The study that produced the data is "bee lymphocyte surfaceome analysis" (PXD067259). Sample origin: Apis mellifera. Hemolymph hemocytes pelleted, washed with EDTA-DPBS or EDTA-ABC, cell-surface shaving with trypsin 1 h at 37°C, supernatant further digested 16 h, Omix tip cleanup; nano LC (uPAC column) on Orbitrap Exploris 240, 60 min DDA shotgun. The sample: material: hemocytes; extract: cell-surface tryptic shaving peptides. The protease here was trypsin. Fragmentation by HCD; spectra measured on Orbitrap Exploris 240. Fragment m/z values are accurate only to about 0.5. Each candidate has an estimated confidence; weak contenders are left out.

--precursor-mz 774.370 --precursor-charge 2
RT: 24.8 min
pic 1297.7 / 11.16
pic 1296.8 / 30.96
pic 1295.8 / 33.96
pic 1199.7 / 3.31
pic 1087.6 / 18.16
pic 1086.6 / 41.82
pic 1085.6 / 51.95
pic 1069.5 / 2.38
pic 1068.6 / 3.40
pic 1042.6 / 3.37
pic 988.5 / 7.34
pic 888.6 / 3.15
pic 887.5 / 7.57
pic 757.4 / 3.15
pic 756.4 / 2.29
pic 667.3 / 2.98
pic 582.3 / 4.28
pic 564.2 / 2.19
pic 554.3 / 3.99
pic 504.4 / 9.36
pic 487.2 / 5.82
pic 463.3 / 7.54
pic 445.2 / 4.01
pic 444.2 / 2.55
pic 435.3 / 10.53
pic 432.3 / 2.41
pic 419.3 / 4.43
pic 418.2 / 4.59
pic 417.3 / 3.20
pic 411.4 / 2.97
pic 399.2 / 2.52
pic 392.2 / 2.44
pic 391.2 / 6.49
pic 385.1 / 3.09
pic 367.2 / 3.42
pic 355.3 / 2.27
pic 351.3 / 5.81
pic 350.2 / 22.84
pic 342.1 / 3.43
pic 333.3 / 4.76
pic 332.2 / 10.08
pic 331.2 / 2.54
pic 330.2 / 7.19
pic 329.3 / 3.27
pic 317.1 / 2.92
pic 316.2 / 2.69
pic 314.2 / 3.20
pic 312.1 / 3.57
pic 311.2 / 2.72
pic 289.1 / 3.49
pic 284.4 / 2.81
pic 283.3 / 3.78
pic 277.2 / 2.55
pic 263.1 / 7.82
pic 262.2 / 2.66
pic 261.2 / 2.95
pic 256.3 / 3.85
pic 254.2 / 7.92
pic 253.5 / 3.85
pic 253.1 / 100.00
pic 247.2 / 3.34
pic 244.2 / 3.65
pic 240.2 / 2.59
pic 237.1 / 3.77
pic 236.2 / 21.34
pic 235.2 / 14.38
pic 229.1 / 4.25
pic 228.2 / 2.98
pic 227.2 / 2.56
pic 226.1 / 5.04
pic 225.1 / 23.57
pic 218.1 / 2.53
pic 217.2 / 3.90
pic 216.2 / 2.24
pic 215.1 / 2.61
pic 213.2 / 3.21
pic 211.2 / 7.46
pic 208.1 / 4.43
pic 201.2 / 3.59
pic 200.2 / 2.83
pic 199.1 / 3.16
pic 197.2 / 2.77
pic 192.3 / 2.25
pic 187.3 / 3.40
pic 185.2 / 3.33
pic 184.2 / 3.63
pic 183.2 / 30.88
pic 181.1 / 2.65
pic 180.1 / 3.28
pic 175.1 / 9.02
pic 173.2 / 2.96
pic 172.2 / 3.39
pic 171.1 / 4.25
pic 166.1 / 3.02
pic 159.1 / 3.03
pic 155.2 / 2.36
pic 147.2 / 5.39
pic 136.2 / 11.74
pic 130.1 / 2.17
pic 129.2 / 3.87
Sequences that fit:
  DHPIPTGYYPTMR: very strong, 99%
Modified residues: none
Elemental formula: C70H102N18O20S
Monoisotopic mass: 1546.7238 Da
Backbone bonds with an ion: 8 of 12
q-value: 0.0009
From protein: Hexamerin 70b (Hex70b, Q6J4Q1)
Organism: Apis mellifera
Neutral mass: 1546.725 Da
Peptide ends: one end was not made by the enzyme
Residues the ladder does not order: D1-H2, G7-Y8, P10-M12
Peak assignments: 175.1 [y_1], 504.4 [y_4], 667.3 [y_5], 887.5 [y_7], 988.5 [y_8], 1085.6 [y_9], 1295.8 [y_11], 253.1 [b_2], 350.2 [b_3], 463.3 [b_4], 1068.6 [y_9-NH3], 235.2 [b_2-H2O], 236.2 [b_2-NH3], 332.2 [b_3-H2O], 445.2 [b_4-H2O], 225.1 [a_2], 435.3 [a_4], 136.2 [immonium Y], 351.3 [b_3 iso1], 888.6 [y_7 iso1], 1069.5 [y_9-NH3 iso1], 1086.6 [y_9 iso1], 1296.8 [y_11 iso1]